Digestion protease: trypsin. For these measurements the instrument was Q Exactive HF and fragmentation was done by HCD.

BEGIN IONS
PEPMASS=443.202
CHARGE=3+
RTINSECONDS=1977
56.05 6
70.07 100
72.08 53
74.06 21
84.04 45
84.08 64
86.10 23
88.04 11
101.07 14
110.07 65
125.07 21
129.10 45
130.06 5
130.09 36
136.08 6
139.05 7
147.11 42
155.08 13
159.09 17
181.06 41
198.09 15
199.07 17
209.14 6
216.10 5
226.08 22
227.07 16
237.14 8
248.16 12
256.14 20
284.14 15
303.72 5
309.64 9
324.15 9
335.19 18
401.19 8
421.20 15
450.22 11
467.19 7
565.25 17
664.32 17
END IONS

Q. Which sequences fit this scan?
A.
#1 QDPWHVDDSTK | very high

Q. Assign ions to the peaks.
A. 70.07 imm P, 72.08 imm V, 74.06 y1++, 84.04 imm Q-NH3, 84.08 imm K-NH3, 88.04 imm D, 101.07 a1, 110.07 imm H, 129.10 y1-H2O, 130.09 y1-NH3, 147.11 y1, 159.09 y3-H2O++, 209.14 internal HV-CO, 216.10 a2, 226.08 b2-H2O, 227.07 b2-NH3, 237.14 internal HV, 248.16 y2, 256.14 internal PW-CO, 284.14 internal PW, 324.15 y6-NH3++, 335.19 y3, 401.19 y7++, 421.20 internal PWH, 450.22 y4, 467.19 internal HVDD, 565.25 y5, 664.32 y6

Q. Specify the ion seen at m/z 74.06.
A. m/z: 74.06 | Ion: y1++ | Description: the last residue (K), charge 2+

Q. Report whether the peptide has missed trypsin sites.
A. No.

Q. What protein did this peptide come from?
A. Peptide deformylase (def, A0A3F3GWE4), residues 180 to 190.